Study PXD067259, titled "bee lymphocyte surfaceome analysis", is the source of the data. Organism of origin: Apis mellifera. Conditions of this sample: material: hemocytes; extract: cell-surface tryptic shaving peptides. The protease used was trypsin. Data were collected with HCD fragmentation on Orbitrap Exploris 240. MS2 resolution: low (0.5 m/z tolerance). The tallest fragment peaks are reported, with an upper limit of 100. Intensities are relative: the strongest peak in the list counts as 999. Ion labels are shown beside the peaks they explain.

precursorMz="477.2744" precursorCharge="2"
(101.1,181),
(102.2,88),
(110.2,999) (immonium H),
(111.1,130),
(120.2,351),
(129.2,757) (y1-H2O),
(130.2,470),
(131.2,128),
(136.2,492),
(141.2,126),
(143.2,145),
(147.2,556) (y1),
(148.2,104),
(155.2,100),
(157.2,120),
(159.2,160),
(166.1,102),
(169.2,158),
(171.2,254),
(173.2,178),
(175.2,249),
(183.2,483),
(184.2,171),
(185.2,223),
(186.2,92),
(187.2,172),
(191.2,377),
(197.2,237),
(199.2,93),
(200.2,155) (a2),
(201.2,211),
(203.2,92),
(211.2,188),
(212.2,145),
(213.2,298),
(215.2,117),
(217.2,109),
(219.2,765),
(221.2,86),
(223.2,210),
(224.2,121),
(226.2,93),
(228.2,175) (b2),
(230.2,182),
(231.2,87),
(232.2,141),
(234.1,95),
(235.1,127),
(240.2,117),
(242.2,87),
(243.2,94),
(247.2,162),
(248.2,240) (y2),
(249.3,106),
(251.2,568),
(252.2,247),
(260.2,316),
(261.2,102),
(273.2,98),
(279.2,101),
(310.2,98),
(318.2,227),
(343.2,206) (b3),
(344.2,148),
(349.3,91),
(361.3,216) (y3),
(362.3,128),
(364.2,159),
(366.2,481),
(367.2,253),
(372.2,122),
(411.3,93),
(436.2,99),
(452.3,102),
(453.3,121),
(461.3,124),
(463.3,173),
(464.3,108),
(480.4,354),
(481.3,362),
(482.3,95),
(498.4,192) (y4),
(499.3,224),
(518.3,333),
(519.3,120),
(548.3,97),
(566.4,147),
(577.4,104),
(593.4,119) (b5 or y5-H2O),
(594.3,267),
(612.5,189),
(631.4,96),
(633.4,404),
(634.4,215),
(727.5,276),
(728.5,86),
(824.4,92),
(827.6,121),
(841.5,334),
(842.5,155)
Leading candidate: LNDLHLTK (95%)
Elemental formula: C42H72N12O13 | Calculated monoisotopic mass: 952.5342 Da | Precursor mass error: +0.1 ppm | Backbone bonds with an ion: 6 of 7 | Order taken from the database: L1-N2